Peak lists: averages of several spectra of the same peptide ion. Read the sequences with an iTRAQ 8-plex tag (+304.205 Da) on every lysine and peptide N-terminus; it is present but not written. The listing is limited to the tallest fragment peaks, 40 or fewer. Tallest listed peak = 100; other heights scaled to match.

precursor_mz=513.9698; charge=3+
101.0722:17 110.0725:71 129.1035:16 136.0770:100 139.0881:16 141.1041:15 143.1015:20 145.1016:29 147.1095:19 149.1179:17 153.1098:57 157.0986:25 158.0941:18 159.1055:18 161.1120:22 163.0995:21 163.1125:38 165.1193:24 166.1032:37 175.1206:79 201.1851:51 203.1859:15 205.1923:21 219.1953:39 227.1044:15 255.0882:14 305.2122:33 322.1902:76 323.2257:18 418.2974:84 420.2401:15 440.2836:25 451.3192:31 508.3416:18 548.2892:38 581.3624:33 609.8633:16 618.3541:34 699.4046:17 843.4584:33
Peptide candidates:
1. LYVGVRPEFR 99%
Modified residues: only the fixed ones | Formula: C65[13C]7H114N19[15N]O17 | Explained intensity: 40% | Species: Escherichia coli | Order not fixed by the main ion series: V3-R6, P7-E8
Interpreted peaks: 175.1206 (y1); 322.1902 (y2); 548.2892 (y4); 418.2974 (b1); 581.3624 (b2); 609.8633 (b8²⁺); 158.0941 (y1-NH3); 843.4584 (y7-NH3); 136.0770 (immonium Y); 305.2122 (whole tag)

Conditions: Taxonomy: Escherichia coli. MS/MS fragmentation: HCD.